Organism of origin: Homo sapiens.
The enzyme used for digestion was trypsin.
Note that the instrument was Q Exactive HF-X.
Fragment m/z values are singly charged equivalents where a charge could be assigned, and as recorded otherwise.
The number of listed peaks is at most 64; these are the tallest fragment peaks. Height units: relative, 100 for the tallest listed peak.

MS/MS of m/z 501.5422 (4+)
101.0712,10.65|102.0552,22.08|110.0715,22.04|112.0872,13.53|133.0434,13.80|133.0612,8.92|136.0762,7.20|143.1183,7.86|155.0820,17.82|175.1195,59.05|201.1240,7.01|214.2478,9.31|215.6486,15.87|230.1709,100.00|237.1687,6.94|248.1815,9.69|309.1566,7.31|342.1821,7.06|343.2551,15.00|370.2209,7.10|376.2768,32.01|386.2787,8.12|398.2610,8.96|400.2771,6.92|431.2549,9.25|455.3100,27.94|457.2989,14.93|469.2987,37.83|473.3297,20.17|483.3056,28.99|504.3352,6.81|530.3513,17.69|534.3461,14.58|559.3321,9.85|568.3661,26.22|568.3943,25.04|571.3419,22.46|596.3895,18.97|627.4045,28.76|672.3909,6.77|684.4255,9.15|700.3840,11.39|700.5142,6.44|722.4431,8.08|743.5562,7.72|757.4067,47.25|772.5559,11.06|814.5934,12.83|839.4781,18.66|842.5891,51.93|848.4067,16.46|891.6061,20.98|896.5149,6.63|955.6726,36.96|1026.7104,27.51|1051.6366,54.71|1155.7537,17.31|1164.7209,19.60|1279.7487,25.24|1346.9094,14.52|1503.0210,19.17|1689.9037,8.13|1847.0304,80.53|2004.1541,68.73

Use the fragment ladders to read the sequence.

From precursor m/z 501.5422 and charge 4+, the neutral mass comes to 2002.140 Da.

y series, C-terminal end first, starting from the mass of water plus a proton (19.018):
y1 175.1195: +156.1017 = R
y ion 559.3321: +384.2126 = a stretch of undetermined residues
y ion 848.4067: +289.0746 = possibly C(+57.02) + E (order not shown)
MH+ minus the last y ion: 1154.74 = a stretch of undetermined residues

b series, reading in from the N-terminus, initial value a proton (1.007):
b1 343.2551: +342.2478 = L/I with the terminal +229.16
b2 700.5142: +357.2591 = K(+229.16)
b4 842.5891: +142.0749 = perhaps A + A
b5 955.6726: +113.0835 = L/I
b6 1026.7104: +71.0378 = A
b7 1155.7537: +129.0433 = E

Combined: (+229.16)-LK(+229.16)<gap 142.0749>LAE<gap 289.0746><gap 384.2126>R. These steps give only the mass of each gap. Mass does not tell L from I, so L stands for either.

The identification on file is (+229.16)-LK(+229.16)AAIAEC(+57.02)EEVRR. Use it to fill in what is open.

AA accounts for the 142.0749 gap (calc. 142.074).
C(+57.02)E accounts for the 289.0746 gap (calc. 289.073).
EVR accounts for the 384.2126 gap (calc. 384.212).
Calculated mass 2002.140 Da; observed 2002.140 Da.

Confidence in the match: 99%
Annotated peaks: y1 at 175.12; y3^2 at 215.65; y4 at 559.33; y6 at 848.41; b1 at 343.26; b2 at 700.51; b3^2 at 386.28; b4 at 842.59; b5 at 955.67; b6 at 1026.71; b7 at 1155.75; a3 at 743.56; a4 at 814.59; imm E at 102.06; imm R-NH3 at 112.09; imm C(cam) at 133.04; tag ion at 230.17